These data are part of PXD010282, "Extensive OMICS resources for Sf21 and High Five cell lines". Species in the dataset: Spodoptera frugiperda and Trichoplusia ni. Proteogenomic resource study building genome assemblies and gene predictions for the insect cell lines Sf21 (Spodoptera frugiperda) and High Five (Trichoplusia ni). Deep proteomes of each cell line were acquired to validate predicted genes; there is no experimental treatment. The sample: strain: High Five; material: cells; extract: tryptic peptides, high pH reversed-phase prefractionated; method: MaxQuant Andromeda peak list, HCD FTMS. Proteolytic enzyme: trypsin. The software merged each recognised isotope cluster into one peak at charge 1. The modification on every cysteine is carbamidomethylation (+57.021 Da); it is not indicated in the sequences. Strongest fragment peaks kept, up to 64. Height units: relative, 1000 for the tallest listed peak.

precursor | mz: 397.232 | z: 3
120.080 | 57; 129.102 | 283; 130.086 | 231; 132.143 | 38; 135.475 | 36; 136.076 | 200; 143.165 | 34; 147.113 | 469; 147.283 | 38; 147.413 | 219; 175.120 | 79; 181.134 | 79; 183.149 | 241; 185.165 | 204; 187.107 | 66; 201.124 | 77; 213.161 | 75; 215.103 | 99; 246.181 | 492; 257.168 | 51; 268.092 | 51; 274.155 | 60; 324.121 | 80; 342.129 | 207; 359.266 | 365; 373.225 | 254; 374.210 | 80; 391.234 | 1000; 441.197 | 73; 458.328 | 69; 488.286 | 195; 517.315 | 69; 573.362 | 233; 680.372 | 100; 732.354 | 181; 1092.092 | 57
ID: KYVPEDVIVK - almost certain
Modified residues: none | Chemical formula: C56H92N12O16 | Intensity explained: 80% | Bonds covered: 7 of 9 | Protein: Gem-associated protein 5-like (LOC113507272, A0A7E5WYK4) | Observed mass: 1188.674 Da | Residues the ladder does not order: K1-V3
Peak annotations:
y1-18	129.102
y1-17	130.086
imm Y	136.076
y1	147.113
internal VI-28	185.165
internal DV-28	187.107
internal VI	213.161
internal DV	215.103
y2	246.181
b2-18	274.155
internal PED-18	324.121
internal PED	342.129
y3	359.266
b3-18	373.225
b3-17	374.210
b3	391.234
internal VPED	441.197
y4	458.328
b4	488.286
y5	573.362
b6	732.354